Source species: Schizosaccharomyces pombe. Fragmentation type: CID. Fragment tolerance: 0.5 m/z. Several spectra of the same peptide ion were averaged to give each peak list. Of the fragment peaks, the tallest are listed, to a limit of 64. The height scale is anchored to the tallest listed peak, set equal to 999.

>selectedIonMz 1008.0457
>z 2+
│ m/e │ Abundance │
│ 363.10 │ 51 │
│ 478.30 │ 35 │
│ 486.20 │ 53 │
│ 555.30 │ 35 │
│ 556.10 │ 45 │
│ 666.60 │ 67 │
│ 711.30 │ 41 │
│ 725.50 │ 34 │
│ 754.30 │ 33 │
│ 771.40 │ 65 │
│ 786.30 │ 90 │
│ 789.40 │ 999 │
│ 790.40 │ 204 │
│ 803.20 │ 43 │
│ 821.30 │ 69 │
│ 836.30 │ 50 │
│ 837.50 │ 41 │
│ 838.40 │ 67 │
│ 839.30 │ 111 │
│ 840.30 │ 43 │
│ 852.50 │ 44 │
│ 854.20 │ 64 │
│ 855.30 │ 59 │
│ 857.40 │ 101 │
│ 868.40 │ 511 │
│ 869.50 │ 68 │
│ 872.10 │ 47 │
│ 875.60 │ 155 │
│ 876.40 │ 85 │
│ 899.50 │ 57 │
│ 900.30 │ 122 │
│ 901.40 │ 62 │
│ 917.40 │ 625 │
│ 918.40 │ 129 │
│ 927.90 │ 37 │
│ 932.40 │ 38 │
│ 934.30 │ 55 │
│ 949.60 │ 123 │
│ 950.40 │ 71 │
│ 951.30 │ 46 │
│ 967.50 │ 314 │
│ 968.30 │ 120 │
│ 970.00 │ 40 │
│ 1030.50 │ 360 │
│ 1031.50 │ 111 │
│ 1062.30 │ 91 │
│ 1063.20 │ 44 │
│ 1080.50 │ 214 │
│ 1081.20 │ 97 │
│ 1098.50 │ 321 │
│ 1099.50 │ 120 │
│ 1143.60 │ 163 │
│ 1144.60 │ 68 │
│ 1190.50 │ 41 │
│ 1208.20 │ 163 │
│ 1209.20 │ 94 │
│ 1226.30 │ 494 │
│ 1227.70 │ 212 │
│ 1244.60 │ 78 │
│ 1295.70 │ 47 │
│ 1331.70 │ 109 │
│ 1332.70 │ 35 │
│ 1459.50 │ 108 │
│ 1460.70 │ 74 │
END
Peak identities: y3 = 363.10, y4 = 478.30, y7 = 789.40, y8 = 917.40, y9 = 1030.50, y10 = 1143.60, y11 = 1244.60, y12 = 1331.70, b10 = 1098.50, y8-H2O = 899.50, y8-NH3 = 900.30, y11-NH3 = 1227.70, b7-NH3 = 754.30, b9-H2O = 967.50, b10-H2O = 1080.50, a12 = 1295.70, y7 M+1 = 790.40, y8-NH3 M+1 = 901.40, y8 M+1 = 918.40, y9 M+1 = 1031.50, b10 M+1 = 1099.50, y10 M+1 = 1144.60, y12 M+1 = 1332.70
Top candidate: LLETVQSTIIQPTIDGMR (prob. 99%)
Modified residues: none | Molecular formula: C87H151N23O29S | Protein match: Bifunctional purine biosynthetic protein ADE1 (ade1, P20772) | Residues: 249-266 | Species: Schizosaccharomyces pombe